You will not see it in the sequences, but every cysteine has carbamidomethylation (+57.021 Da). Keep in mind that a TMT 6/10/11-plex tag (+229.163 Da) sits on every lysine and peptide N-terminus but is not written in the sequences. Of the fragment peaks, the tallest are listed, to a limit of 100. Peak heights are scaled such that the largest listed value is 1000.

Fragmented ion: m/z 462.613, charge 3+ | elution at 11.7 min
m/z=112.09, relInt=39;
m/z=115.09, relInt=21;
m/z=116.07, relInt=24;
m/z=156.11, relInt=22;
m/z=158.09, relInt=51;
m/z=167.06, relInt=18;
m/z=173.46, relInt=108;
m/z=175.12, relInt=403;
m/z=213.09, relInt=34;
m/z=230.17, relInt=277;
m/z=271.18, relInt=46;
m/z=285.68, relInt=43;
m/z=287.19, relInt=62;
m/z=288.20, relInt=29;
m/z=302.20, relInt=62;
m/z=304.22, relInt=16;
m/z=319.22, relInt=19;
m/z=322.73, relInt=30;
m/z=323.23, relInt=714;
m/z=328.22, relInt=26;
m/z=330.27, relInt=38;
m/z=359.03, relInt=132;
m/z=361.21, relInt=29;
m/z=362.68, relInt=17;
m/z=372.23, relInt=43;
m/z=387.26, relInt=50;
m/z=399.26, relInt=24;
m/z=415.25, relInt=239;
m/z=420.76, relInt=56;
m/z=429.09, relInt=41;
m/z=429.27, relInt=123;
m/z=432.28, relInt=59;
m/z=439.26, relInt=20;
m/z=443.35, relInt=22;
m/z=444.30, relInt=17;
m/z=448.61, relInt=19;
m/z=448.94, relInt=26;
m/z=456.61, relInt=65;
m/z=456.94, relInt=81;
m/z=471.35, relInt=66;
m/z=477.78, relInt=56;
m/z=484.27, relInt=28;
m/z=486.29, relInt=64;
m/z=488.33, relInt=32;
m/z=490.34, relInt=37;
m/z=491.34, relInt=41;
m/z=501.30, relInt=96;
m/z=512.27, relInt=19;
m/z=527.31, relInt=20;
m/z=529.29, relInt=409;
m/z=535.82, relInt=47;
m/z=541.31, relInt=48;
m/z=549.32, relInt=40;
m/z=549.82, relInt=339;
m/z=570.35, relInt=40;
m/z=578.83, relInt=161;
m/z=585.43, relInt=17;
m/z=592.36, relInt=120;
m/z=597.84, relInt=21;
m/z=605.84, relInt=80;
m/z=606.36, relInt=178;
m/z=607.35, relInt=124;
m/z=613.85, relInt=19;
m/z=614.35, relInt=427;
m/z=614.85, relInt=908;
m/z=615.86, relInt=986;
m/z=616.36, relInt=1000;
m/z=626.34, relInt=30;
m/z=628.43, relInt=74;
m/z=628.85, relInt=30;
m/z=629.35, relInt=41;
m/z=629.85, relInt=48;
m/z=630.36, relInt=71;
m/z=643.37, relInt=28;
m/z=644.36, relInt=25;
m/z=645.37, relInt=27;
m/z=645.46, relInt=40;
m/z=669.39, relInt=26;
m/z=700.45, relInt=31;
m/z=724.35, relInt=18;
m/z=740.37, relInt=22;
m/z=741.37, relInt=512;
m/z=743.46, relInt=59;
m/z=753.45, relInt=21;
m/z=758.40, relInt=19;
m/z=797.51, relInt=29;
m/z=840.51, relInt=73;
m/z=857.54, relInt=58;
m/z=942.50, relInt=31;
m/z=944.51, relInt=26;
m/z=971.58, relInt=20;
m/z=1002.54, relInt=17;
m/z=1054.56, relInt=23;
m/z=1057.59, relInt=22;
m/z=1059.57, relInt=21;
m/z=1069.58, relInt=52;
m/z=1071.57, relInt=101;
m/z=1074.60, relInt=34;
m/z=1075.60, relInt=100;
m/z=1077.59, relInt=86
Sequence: GQNPDKLR
Certainty: high
Modifications: only the fixed ones
Molecular formula: C54[13C]8H106N16[15N]2O17
Matched intensity: 42%
Taxon: Homo sapiens
Neutral mass: 1384.817 Da
Order not fixed by the main ion series: none
Explained peaks: 112.09 imm R-NH3, 158.09 y1-NH3, 175.12 y1, 230.17 intact tag, 271.18 y2-NH3, 287.19 b1, 288.20 y2, 323.23 y3^2, 372.23 y4-NH3^2, 387.26 a2, 415.25 b2, 420.76 y5-NH3^2, 429.27 y5^2, 456.61 precursor-H2O^3, 456.94 precursor-NH3^3, 477.78 y6-NH3^2, 486.29 y6^2, 501.30 a3, 512.27 b3-NH3, 529.29 b3, 541.31 b6-NH3^2, 549.82 b6^2, 597.84 b7-NH3^2, 606.36 b7^2, 626.34 b4, 628.43 y3-NH3, 645.46 y3, 741.37 b5, 743.46 y4-NH3, 840.51 y5-NH3, 857.54 y5, 971.58 y6

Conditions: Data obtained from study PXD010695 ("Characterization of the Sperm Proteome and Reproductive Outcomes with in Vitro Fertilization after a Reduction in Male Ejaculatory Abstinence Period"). Biological source: Homo sapiens. Experimental condition: material: sperm from semen; clinical group: normal. Digested with trypsin. Tandem mass spectra were obtained on Orbitrap Fusion by means of HCD fragmentation.